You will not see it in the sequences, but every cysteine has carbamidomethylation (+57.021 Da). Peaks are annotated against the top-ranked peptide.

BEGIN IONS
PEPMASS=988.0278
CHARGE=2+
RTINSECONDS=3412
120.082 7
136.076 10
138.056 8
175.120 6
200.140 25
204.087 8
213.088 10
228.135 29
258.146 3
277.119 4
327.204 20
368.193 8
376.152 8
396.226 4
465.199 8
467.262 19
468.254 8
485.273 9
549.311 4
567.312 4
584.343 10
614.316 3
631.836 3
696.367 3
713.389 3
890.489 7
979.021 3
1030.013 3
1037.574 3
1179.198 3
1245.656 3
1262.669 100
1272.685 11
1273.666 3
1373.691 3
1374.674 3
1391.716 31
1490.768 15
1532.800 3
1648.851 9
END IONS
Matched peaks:
175.120 → y1
549.311 → y4
890.489 → y7
1262.669 → y11
631.836 → y11++
1391.716 → y12
696.367 → y12++
1490.768 → y13
1648.851 → y15
228.135 → b2
327.204 → b3
485.273 → b5
584.343 → b6
713.389 → b7
1245.656 → y11-NH3
1373.691 → y12-H2O
1374.674 → y12-NH3
396.226 → b4-H2O
467.262 → b5-H2O
468.254 → b5-NH3
567.312 → b6-NH3
200.140 → a2
979.021 → precursor-H2O++
258.146 → internal VSA
120.082 → imm F
ID: NIVSAVEPGAFNNLFNLR
Confidence in the match: strong, 90%
Modified residues: none
Molecular formula: C89H139N25O26
Precursor error: +4.4 ppm
Matched intensity: 78%
Cleavages seen: 8 of 17
Order not shown by the fragments: N1-I2, S4-A5, P8-F11, N12-L14, F15-L17

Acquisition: Species of origin: Homo sapiens. Fragmentation method: HCD.